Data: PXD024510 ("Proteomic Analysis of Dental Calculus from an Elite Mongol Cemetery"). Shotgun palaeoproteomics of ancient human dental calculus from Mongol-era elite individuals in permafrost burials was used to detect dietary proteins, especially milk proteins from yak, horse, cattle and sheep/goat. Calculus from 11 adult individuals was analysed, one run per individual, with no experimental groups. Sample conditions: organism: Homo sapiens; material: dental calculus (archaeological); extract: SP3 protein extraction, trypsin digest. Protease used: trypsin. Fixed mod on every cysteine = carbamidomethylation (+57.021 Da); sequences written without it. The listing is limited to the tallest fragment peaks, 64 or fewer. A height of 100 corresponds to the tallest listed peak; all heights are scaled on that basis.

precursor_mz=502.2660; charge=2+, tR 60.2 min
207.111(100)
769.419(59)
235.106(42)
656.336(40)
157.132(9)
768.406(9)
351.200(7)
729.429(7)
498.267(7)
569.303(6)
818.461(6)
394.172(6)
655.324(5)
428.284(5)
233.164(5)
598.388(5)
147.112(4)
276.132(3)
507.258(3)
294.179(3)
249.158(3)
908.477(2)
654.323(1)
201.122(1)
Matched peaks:
  207.111 a2
  769.419 y7
  235.106 b2
  656.336 y6
  351.200 y3
  498.267 y4
  569.303 y5
  147.112 y1
  276.132 internal AFG
  294.179 y2
  201.122 internal LS
Proposed peptide: AYLSAFGFK (99%)
Formula: C50H70N10O12
Calculated monoisotopic mass: 1002.5175 Da
Matched intensity: 81%
Bond coverage: 7 of 8
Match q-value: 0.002
Observed mass: 1002.517 Da
Stretches of unproven order: A1-Y2